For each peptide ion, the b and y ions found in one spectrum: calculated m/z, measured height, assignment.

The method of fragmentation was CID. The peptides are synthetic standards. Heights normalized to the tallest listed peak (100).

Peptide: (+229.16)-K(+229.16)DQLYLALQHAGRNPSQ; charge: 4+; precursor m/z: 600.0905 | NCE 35
294.218 1 b1++
301.156 1 y5++
331.161 3 y3+
351.731 26 b2++
415.760 6 b3++
433.715 25 y8++
445.204 1 y4+
472.302 10 b4++
485.588 2 y13+++
497.744 4 y9++
523.283 4 y14+++
553.834 15 b5++
554.286 16 y10++
556.999 33 b10+++
565.969 7 y15+++
580.678 47 b11+++
587.428 19 b1+
589.805 1 y11++
610.376 17 b6++
645.895 100 b7++
651.719 12 b13+++
658.327 41 y6+
689.734 37 b14+++
702.455 49 b2+
722.085 2 b15+++
727.879 5 y13++
729.364 45 y7+
751.095 38 b16+++
766.466 90 b9++
784.421 4 y14++
830.514 1 b3+
834.995 3 b10++
848.450 14 y15++
866.423 22 y8+
870.514 1 b11++
899.025 1 b12++
977.075 2 b13++
994.481 2 y9+
1034.097 2 b14++

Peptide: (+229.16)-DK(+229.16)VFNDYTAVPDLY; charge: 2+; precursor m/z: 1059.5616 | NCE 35
345.197 2 b1+
507.245 14 y4+
606.313 2 y5+
670.866 7 b7++
702.455 1 b2+
721.390 16 b8++
756.909 68 b9++
801.523 2 b3+
806.443 100 b10++
912.483 26 b12++
941.461 1 y8+
948.592 2 b4+
969.025 12 b13++
1177.662 7 b6+
1340.725 2 b7+
1441.773 2 b8+
1512.810 4 b9+
1611.878 29 b10+

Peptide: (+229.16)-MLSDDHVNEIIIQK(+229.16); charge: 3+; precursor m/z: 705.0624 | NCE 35
309.213 1 y3++
361.211 2 b1+
365.755 2 y4++
376.276 48 y1+
464.723 35 b6++
474.295 14 b2+
486.818 7 y6++
504.334 67 y2+
514.258 24 b7++
543.840 1 y7++
561.327 3 b3+
571.279 33 b8++
593.374 8 y8++
617.418 94 y3+
635.800 100 b9++
661.903 14 y9++
676.354 41 b4+
692.342 79 b10++
719.417 15 y10++
730.502 82 y4+
748.884 96 b11++
776.930 4 y11++
791.381 21 b5+
805.427 65 b12++
820.446 16 y12++
843.586 22 y5+
869.456 28 b13++
876.988 5 y13++
928.440 9 b6+
972.629 8 y6+
1027.508 8 b7+
1086.672 21 y7+
1185.740 2 y8+
1383.678 1 b10+

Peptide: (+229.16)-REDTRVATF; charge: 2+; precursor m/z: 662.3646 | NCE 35
267.134 1 y2+
386.271 7 b1+
444.248 7 b5++
493.783 2 b6++
515.314 6 b2+
529.301 5 b7++
579.825 4 b8++
593.341 1 y5+
630.341 99 b3+
694.388 100 y6+
809.415 5 y7+
938.458 4 y8+

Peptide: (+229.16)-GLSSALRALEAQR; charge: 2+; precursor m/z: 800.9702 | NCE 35
287.192 7 b1+
374.215 59 y3+
400.276 19 b2+
457.785 33 b7++
487.308 7 b3+
493.303 4 b8++
503.257 4 y4+
574.340 11 b4+
601.336 4 y11++
614.367 33 b10++
616.341 11 y5+
645.377 15 b5+
649.885 15 b11++
657.878 11 y12++
687.378 41 y6+
713.914 59 b12++
758.461 26 b6+
914.562 26 b7+
956.564 4 y8+
985.599 7 b8+
1027.601 7 y9+
1098.683 15 b9+
1114.633 4 y10+
1227.726 100 b10+
1298.763 11 b11+
1426.822 48 b12+

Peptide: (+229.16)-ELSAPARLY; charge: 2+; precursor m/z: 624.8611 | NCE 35
295.165 3 y2+
359.213 25 b1+
445.758 1 y8++
451.266 5 y3+
472.297 18 b2+
477.782 100 b7++
522.303 1 y4+
534.324 47 b8++
559.329 23 b3+
619.356 11 y5+
630.366 19 b4+
690.393 8 y6+
727.419 1 b5+
777.425 23 y7+
798.456 11 b6+
890.509 26 y8+

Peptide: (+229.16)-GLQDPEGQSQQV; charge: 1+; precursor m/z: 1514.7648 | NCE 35
528.334 7 b3+
643.361 100 b4+
869.457 19 b6+
872.411 27 y8+
926.478 4 b7+
987.438 2 y9+
1054.537 22 b8+
1115.496 1 y10+
1141.569 9 b9+
1269.627 16 b10+
1397.686 29 b11+